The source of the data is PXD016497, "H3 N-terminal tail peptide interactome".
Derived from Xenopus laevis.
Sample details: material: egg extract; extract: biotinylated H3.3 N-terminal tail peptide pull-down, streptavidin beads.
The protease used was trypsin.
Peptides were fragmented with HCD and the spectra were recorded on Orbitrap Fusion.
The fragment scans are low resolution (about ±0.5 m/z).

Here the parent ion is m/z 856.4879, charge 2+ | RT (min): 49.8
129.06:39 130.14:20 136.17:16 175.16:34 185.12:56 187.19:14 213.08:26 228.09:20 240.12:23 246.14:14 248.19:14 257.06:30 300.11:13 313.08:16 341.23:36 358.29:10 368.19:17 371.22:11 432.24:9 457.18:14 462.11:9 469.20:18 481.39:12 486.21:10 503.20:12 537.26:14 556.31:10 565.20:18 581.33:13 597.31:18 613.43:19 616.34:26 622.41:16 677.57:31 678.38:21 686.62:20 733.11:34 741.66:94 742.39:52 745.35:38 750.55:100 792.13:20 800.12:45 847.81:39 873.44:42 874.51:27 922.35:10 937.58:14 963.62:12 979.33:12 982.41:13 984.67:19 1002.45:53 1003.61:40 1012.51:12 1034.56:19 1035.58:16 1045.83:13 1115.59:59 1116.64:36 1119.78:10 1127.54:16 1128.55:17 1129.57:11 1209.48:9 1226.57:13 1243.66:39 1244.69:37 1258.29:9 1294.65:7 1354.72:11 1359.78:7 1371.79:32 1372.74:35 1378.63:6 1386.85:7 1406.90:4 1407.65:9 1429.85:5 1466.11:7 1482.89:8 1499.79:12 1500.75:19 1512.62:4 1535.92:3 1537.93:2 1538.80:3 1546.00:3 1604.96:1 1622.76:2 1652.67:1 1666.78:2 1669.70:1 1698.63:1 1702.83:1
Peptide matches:
- LVQQQLEKELNTLR, 99%
Chemical formula: C74H130N22O24 | Precursor error: -0.9 ppm | Explained intensity: 51% | Observed mass: 1710.961 Da | Stretches of unproven order: N11-L13
What each peak is: y12^2 at 750.55, y9 at 1115.59, a2 at 185.12, y8 at 1002.45, y13^2 at 800.12, y7 at 873.44, y8 isotope at 1003.61, prec-H2O^2 at 847.81, y10 at 1243.66, y6 at 745.35, y10 isotope at 1244.69, b3 at 341.23, y9 isotope at 1116.64, y1 at 175.16, y11 at 1371.79, y7 isotope at 874.51, b2 at 213.08, y5 at 616.34, y11^2 at 686.62, y10-H2O^2 at 613.43, b5 at 597.31, b4 at 469.20, a3 at 313.08, y10^2 at 622.41, y4 at 503.20, y12 at 1499.79, y11-NH3 at 1354.72, y3-H2O at 371.22, y4-NH3 at 486.21, b12-NH3 at 1407.65, y12-NH3 at 1482.89, b12-H2O at 1406.90, b13 isotope at 1538.80, b13 at 1537.93